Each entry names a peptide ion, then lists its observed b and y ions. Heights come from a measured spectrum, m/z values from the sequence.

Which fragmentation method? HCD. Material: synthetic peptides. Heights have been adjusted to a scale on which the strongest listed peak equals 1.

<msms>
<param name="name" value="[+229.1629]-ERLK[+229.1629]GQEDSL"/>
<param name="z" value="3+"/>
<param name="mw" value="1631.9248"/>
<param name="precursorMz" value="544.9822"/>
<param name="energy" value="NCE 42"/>
<mz>132.10 219.13 258.16 359.21 493.33 515.31 521.84 585.87 628.40 637.87 650.39 707.91 751.42 1005.54 1118.63</mz>
<height>1.000 0.875 0.563 0.437 0.125 0.125 0.687 0.187 0.375 0.187 0.187 0.625 0.062 0.062 0.062</height>
<ann>"y1" "y2" "b2²⁺" "b1" "b4²⁺" "b2" "b5²⁺" "b6²⁺" "b3" "y9²⁺" "b7²⁺" "b8²⁺" "b9²⁺" "y7" "y8"</ann>
</msms>

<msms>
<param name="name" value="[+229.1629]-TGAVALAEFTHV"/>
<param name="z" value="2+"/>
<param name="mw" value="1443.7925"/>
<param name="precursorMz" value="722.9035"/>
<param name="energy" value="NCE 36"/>
<mz>255.15 331.22 356.19 388.24 459.28 503.26 558.34 629.38 632.30 664.36 703.34 742.47 813.50 887.46 942.55 1089.61 1114.59 1190.66</mz>
<height>1.000 0.080 0.230 0.050 0.190 0.070 0.320 0.650 0.040 0.060 0.030 0.470 0.370 0.010 0.550 0.190 0.010 0.170</height>
<ann>"y2" "b1" "y3" "b2" "b3" "y4" "b4" "b5" "y5" "b11²⁺" "y6" "b6" "b7" "y8" "b8" "b9" "y11" "b10"</ann>
</msms>

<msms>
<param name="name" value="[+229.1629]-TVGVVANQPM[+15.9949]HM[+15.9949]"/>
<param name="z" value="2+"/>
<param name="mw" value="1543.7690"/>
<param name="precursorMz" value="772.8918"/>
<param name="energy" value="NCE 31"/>
<mz>166.05 303.11 331.22 430.29 450.15 487.31 547.20 586.38 685.44 690.37 756.48 789.30 860.34 870.52 959.41 998.58 1095.64 1115.50 1242.67</mz>
<height>0.110 1.000 0.330 0.300 0.060 0.230 0.630 0.600 0.720 0.240 0.500 0.030 0.040 0.480 0.020 1.000 0.030 0.020 0.090</height>
<ann>"y1" "y2" "b1" "b2" "y3" "b3" "y4" "b4" "b5" "b11²⁺" "b6" "y6" "y7" "b7" "y8" "b8" "b9" "y10" "b10"</ann>
</msms>

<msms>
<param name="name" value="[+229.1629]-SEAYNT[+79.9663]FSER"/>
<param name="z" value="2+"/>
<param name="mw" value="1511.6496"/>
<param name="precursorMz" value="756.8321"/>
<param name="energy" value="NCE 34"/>
<mz>175.12 304.16 317.20 391.19 446.24 517.28 538.26 680.35 794.39</mz>
<height>1.000 0.160 0.290 0.310 0.550 0.490 0.770 0.450 0.510</height>
<ann>"y1" "y2" "b1" "y3" "b2" "b3" "y4" "b4" "b5"</ann>
</msms>

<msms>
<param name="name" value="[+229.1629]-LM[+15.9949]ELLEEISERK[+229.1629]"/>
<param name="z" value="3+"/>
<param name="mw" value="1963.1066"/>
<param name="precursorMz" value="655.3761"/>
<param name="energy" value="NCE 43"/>
<mz>266.69 331.21 343.25 374.73 376.28 431.27 490.29 495.79 532.38 560.31 616.86 619.33 673.40 732.42 737.92 748.45 794.93 845.50 861.54 974.54 990.58 1103.59 1119.62 1232.70 1345.79 1588.85</mz>
<height>0.474 0.105 0.631 0.105 0.631 1.000 0.105 0.684 0.105 0.105 0.105 0.263 0.421 0.474 0.211 0.158 0.053 0.211 0.105 0.158 0.105 0.105 0.211 0.158 0.053 0.053</height>
<ann>"y2²⁺" "y3²⁺" "b1" "y4²⁺" "y1" "y5²⁺" "b2" "y6²⁺" "y2" "y7²⁺" "y8²⁺" "b3" "y9²⁺" "b4" "y10²⁺" "y4" "b11²⁺" "b5" "y5" "b6" "y6" "b7" "y7" "y8" "y9" "b11"</ann>
</msms>

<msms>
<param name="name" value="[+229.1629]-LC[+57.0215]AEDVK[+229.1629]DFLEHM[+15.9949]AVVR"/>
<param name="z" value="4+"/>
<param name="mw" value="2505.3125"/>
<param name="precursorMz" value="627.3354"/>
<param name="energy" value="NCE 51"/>
<mz>175.12 274.19 343.25 364.70 373.20 373.26 444.29 503.28 574.32 591.33 637.86 695.38 703.36 728.39 768.91 818.39 825.45 889.97 917.46 1117.58 1232.61</mz>
<height>1.000 0.180 0.660 0.020 0.010 0.160 0.650 0.710 0.380 0.050 0.110 0.830 0.210 0.020 0.090 0.750 0.040 0.020 0.100 0.020 0.090</height>
<ann>"y1" "y2" "b1" "y6²⁺" "y9³⁺" "y3" "y4" "b2" "b3" "y5" "b7²⁺" "b8²⁺" "b4" "y6" "b9²⁺" "b5" "b10²⁺" "b11²⁺" "b6" "y9" "y10"</ann>
</msms>

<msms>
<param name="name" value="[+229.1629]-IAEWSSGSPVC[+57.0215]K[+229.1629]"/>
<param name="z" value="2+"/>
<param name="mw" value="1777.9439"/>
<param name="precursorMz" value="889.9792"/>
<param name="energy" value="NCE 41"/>
<mz>343.25 376.28 414.29 536.31 543.33 635.37 729.41 732.43 816.45 819.46 876.48 903.48 960.50 963.51 1047.53 1050.55 1236.62 1243.65 1365.67 1436.70</mz>
<height>1.000 0.530 0.700 0.620 0.970 0.060 0.200 0.590 0.130 0.100 0.120 0.060 0.090 0.100 0.130 0.130 0.040 0.020 0.010 0.020</height>
<ann>"b1" "y1" "b2" "y2" "b3" "y3" "b4" "y4" "b5" "y5" "y6" "b6" "b7" "y7" "b8" "y8" "y9" "b10" "y10" "y11"</ann>
</msms>

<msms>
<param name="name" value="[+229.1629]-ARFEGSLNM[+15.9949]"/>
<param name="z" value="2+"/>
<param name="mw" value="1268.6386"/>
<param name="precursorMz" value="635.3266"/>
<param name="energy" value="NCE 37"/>
<mz>166.05 280.10 301.21 367.21 439.24 457.31 495.78 552.80 604.38 733.42 790.44 877.47 990.56 1104.60</mz>
<height>0.600 0.120 0.170 0.230 0.370 0.100 0.330 1.000 0.060 0.100 0.100 0.400 0.310 0.270</height>
<ann>"y1" "y2" "b1" "b4²⁺" "b6²⁺" "b2" "b7²⁺" "b8²⁺" "b3" "b4" "b5" "b6" "b7" "b8"</ann>
</msms>

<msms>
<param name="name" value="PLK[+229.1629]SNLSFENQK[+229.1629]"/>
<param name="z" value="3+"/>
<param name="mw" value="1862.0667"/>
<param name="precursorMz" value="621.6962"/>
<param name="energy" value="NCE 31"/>
<mz>211.14 252.67 284.70 328.22 376.28 385.24 441.78 485.30 504.33 558.83 568.40 618.38 623.36</mz>
<height>0.196 0.022 0.630 0.283 1.000 0.370 0.207 0.098 0.543 0.033 0.489 0.880 0.033</height>
<ann>"b2" "y2²⁺" "b3²⁺" "b4²⁺" "y1" "b5²⁺" "b6²⁺" "b7²⁺" "y2" "b8²⁺" "b3" "y3" "b9²⁺"</ann>
</msms>

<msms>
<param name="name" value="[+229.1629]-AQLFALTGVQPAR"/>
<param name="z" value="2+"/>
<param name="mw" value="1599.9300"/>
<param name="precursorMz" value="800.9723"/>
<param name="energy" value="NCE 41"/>
<mz>175.12 246.16 301.21 343.21 429.27 471.27 542.35 570.34 627.36 689.42 728.40 760.46 841.49 873.54 912.53 974.59 1031.61 1059.59 1130.68 1172.68 1258.74 1300.74</mz>
<height>0.510 0.020 0.790 0.340 1.000 0.090 0.570 0.050 0.170 0.580 0.150 0.760 0.120 0.260 0.220 0.120 0.190 0.280 0.070 0.160 0.020 0.140</height>
<ann>"y1" "y2" "b1" "y3" "b2" "y4" "b3" "y5" "y6" "b4" "y7" "b5" "y8" "b6" "y9" "b7" "b8" "y10" "b9" "y11" "b10" "y12"</ann>
</msms>

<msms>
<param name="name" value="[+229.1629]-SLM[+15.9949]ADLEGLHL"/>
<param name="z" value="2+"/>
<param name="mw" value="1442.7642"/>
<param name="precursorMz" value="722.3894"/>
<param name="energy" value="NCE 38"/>
<mz>132.10 269.16 317.20 382.24 430.29 439.27 568.31 577.32 648.36 656.84 681.39 763.39 876.47 1005.51 1062.53 1175.62</mz>
<height>0.010 1.000 0.110 0.040 0.120 0.090 0.020 0.070 0.050 0.020 0.110 0.260 0.070 0.070 0.220 0.110</height>
<ann>"y1" "y2" "b1" "y3" "b2" "y4" "y5" "b3" "b4" "b10²⁺" "y6" "b5" "b6" "b7" "b8" "b9"</ann>
</msms>

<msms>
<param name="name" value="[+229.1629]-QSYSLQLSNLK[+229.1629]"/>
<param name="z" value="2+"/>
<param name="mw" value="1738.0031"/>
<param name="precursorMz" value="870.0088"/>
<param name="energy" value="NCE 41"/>
<mz>358.23 376.28 402.26 445.26 489.36 603.40 608.32 690.43 695.36 803.52 808.44 931.58 936.50 1049.58 1131.69 1250.66</mz>
<height>0.750 1.000 0.080 0.550 0.290 0.170 0.340 0.340 0.510 0.150 0.230 0.080 0.330 0.060 0.050 0.050</height>
<ann>"b1" "y1" "y5²⁺" "b2" "y2" "y3" "b3" "y4" "b4" "y5" "b5" "y6" "b6" "b7" "y8" "b9"</ann>
</msms>

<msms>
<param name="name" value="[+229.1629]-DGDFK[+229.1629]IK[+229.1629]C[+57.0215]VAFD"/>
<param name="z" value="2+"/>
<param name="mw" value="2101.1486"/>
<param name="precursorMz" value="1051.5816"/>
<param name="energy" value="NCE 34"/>
<mz>281.11 345.20 402.22 517.25 567.83 664.31 719.93 746.46 793.46 826.48 850.98 876.01 879.49 911.53 968.51 985.06 1021.57 1081.59 1134.66 1438.85 1585.92 1757.97</mz>
<height>0.030 0.320 0.050 0.690 0.050 0.060 0.040 0.460 0.700 0.480 0.030 0.670 0.740 1.000 0.260 0.460 0.260 0.120 0.170 0.030 0.150 0.030</height>
<ann>"y2" "b1" "b2" "b3" "b6²⁺" "b4" "y8²⁺" "b7²⁺" "y9²⁺" "b8²⁺" "y10²⁺" "b9²⁺" "y11²⁺" "b10²⁺" "y6" "b11²⁺" "b5" "y7" "b6" "y8" "y9" "y11"</ann>
</msms>

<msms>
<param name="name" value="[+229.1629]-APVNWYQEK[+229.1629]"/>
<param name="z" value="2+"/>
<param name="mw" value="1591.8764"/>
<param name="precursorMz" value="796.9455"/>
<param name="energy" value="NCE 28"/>
<mz>301.21 376.28 398.26 497.33 505.32 611.37 633.38 646.85 796.44 797.45 960.51 982.52 1088.57 1096.56 1195.63 1217.62 1292.68</mz>
<height>0.450 0.200 0.050 0.070 0.140 0.140 0.160 0.030 0.200 1.000 0.050 0.100 0.040 0.110 0.030 0.040 0.250</height>
<ann>"b1" "y1" "b2" "b3" "y2" "b4" "y3" "y8²⁺" "y4" "b5" "b6" "y5" "b7" "y6" "y7" "b8" "y8"</ann>
</msms>